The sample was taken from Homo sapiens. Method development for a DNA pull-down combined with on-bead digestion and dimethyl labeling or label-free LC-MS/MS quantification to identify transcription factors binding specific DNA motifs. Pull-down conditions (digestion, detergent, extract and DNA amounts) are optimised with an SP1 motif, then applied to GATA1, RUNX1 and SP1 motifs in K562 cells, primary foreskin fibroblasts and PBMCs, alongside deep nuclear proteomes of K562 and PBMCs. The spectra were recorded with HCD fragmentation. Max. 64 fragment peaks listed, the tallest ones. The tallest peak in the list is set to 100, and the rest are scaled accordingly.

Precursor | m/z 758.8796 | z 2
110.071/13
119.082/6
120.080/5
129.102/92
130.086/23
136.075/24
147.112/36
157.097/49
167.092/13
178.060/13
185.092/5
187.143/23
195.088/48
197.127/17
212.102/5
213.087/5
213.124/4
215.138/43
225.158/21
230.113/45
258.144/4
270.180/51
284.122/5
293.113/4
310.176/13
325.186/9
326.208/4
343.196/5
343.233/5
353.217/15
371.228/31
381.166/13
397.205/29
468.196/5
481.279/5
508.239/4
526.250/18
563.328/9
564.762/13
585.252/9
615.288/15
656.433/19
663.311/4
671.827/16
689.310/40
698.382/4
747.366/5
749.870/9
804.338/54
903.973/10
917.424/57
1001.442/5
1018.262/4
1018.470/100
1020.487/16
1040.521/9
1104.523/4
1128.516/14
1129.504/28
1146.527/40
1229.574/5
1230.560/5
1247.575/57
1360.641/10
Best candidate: GVLTQTLDYESYK, 99%
Formula: C68H105N15O24
Mass error: -0.7 ppm
Backbone bonds with an ion: 11 of 12
From protein: PAX-interacting protein 1 (PAXIP1, Q6ZW49)
Precursor neutral mass: 1515.745 Da
Order not shown by the fragments: G1-V2
Matched peaks:
110.071/13 = none
119.082/6 = none
120.080/5 = none
129.102/92 = a2
130.086/23 = y1-NH3
136.075/24 = immonium Y
147.112/36 = y1
157.097/49 = b2
167.092/13 = none
178.060/13 = none
185.092/5 = none
187.143/23 = internal-LT-CO
195.088/48 = none
197.127/17 = internal-LT-H2O
212.102/5 = internal-TQ-H2O
213.087/5 = none
213.124/4 = none
215.138/43 = internal-LT
225.158/21 = none
230.113/45 = internal-TQ
258.144/4 = none
270.180/51 = b3
284.122/5 = none
293.113/4 = internal-YE
310.176/13 = y2
325.186/9 = internal-LTQ-H2O
326.208/4 = none
343.196/5 = internal-LTQ
343.233/5 = a4
353.217/15 = b4-H2O
371.228/31 = b4
381.166/13 = none
397.205/29 = y3
468.196/5 = none
481.279/5 = b5-H2O
508.239/4 = y4-H2O
526.250/18 = y4
563.328/9 = none
564.762/13 = y9-H2O++
585.252/9 = none
615.288/15 = y10-H2O++
656.433/19 = none
663.311/4 = none
671.827/16 = y11-H2O++
689.310/40 = y5
698.382/4 = none
747.366/5 = none
749.870/9 = prec-H2O++
804.338/54 = y6
903.973/10 = none
917.424/57 = y7
1001.442/5 = y8-NH3
1018.262/4 = none
1018.470/100 = y8
1020.487/16 = none
1040.521/9 = none
1104.523/4 = none
1128.516/14 = y9-H2O
1129.504/28 = y9-NH3
1146.527/40 = y9
1229.574/5 = y10-H2O
1230.560/5 = none
1247.575/57 = y10
1360.641/10 = none